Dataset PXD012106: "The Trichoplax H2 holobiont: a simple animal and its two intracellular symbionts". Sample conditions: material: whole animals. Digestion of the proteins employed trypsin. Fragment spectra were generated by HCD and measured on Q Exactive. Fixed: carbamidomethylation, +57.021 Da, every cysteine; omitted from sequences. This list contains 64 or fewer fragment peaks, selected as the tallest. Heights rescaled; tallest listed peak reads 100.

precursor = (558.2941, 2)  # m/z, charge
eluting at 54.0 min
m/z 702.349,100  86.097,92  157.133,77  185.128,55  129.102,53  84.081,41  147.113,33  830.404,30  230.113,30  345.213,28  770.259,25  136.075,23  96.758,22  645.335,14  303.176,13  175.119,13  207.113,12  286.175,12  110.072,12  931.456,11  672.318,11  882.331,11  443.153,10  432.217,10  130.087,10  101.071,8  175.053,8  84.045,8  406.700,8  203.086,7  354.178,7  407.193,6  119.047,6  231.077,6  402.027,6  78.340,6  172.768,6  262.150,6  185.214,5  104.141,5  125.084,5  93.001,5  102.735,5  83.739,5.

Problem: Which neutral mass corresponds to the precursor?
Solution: 1114.574 Da, from (m/z − 1.00728) × 2.

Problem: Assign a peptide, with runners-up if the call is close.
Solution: ALTQGNVEGAR - confident, 99%

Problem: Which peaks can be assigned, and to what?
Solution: 84.05 = imm E-18, 86.10 = imm L/I, 101.07 = imm Q, 157.13 = a2, 175.12 = y1, 185.13 = b2, 230.11 = int(TQ), 286.18 = b3, 303.18 = y3, 406.70 = y8-18^2+, 407.19 = y8-17^2+, 432.22 = y4, 645.34 = y6, 702.35 = y7, 830.40 = y8, 931.46 = y9